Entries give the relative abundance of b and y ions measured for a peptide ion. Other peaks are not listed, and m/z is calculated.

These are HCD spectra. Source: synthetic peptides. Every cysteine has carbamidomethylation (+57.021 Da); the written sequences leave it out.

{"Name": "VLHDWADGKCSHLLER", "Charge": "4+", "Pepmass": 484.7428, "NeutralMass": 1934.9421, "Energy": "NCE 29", "mz": [175.119, 213.160, 265.668, 304.162, 326.166, 334.198, 348.187, 350.219, 367.194, 377.714, 405.536, 417.246, 429.215, 457.729, 465.246, 469.547, 491.242, 521.777, 529.584, 530.330, 550.287, 575.271, 607.801, 612.965, 643.320, 651.325, 667.389, 703.817, 722.362, 736.359, 754.421, 793.873, 837.389, 914.451], "intensity": [7, 7, 3, 5, 2, 3, 2, 7, 56, 3, 4, 22, 3, 16, 6, 3, 5, 4, 14, 16, 22, 100, 23, 19, 16, 4, 4, 6, 2, 10, 7, 16, 7, 7], "ann": ["y1", "b2", "y4^2", "y2", "b5^2", "y5^2", "y8^3", "b3", "y9^3", "y6^2", "y10^3", "y3", "y11^3", "y7^2", "b4", "b12^3", "y12^3", "y8^2", "y13^3", "y4", "y9^2", "y14^3", "y10^2", "y15^3", "y11^2", "b5", "y5", "b12^2", "b6", "y12^2", "y6", "y13^2", "b7", "y7"]}

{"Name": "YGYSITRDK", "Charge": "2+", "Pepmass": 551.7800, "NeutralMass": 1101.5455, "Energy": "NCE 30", "mz": [147.113, 221.092, 262.140, 316.690, 360.206, 384.155, 418.241, 441.738, 470.248, 471.187, 519.289, 632.373, 719.405, 841.420, 882.468, 939.489, 956.447], "intensity": [7, 33, 3, 1, 7, 10, 6, 46, 40, 6, 39, 34, 100, 3, 34, 53, 10], "ann": ["y1", "b2", "y2", "y5^2", "y6^2", "b3", "y3", "y7^2", "y8^2", "b4", "y4", "y5", "y6", "b7", "y7", "y8", "b8"]}

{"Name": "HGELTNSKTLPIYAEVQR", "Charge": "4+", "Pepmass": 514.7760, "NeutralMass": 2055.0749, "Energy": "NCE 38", "mz": [175.119, 195.088, 303.178, 324.130, 361.193, 402.246, 434.220, 437.214, 484.743, 531.289, 538.262, 541.285, 585.309, 589.812, 602.326, 646.354, 652.305, 739.337, 765.389, 867.432, 878.473, 1081.564], "intensity": [43, 20, 17, 17, 6, 52, 2, 18, 19, 70, 9, 25, 2, 7, 100, 6, 13, 19, 62, 10, 2, 4], "ann": ["y1", "b2", "y2", "b3", "b10^3", "y3", "b8^2", "b4", "b9^2", "y4", "b5", "b10^2", "b16^3", "b11^2", "y5", "b12^2", "b6", "b7", "y6", "b8", "y7", "b10"]}

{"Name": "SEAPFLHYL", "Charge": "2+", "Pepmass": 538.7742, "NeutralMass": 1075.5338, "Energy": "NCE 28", "mz": [132.102, 217.082, 288.119, 295.165, 395.218, 430.737, 432.224, 545.308, 692.377, 789.429, 860.466], "intensity": [3, 100, 22, 5, 60, 16, 20, 8, 11, 60, 32], "ann": ["y1", "b2", "b3", "y2", "y6^2", "y7^2", "y3", "y4", "y5", "y6", "y7"]}